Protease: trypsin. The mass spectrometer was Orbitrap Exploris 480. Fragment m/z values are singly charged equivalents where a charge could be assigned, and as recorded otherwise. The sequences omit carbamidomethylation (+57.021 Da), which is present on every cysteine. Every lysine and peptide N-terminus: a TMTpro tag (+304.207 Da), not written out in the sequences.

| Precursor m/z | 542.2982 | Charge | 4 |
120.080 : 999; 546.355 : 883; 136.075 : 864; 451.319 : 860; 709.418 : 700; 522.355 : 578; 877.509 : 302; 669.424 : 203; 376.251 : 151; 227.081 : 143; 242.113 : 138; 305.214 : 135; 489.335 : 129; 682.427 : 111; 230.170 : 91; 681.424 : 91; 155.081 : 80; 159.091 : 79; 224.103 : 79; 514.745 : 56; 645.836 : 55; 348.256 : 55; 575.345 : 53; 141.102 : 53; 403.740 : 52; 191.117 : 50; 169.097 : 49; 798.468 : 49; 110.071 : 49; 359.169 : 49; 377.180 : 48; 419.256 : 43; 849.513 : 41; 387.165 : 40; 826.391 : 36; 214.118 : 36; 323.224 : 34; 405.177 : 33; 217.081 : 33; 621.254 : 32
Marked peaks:
y1	451.319
y2	522.355
y3	669.424
y4	798.468
b1	376.251
b2	489.335
b3	546.355
b4	709.418
b6	877.509
a1	348.256
a4	681.424
a6	849.513
internal PA-CO	141.102
internal PG	155.081
internal PA	169.097
internal SE	217.081
internal PGS-H2O	224.103
internal PGS	242.113
internal PGSY	405.177
internal PGSYSE	621.254
imm(F)	120.080
imm(Y)	136.075
whole tag	305.214
Sequence: ALGYPAPGSYSEFAK (prob. 99%)
Mods: only the fixed ones
Chemical formula: C89[13C]14H154N18[15N]4O28
Monoisotopic mass: 2165.1654 Da
Precursor mass error: -0.8 ppm
Cleavages seen: 9 of 14
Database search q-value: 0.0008
Residues the ladder does not order: P5-A6, P7-S11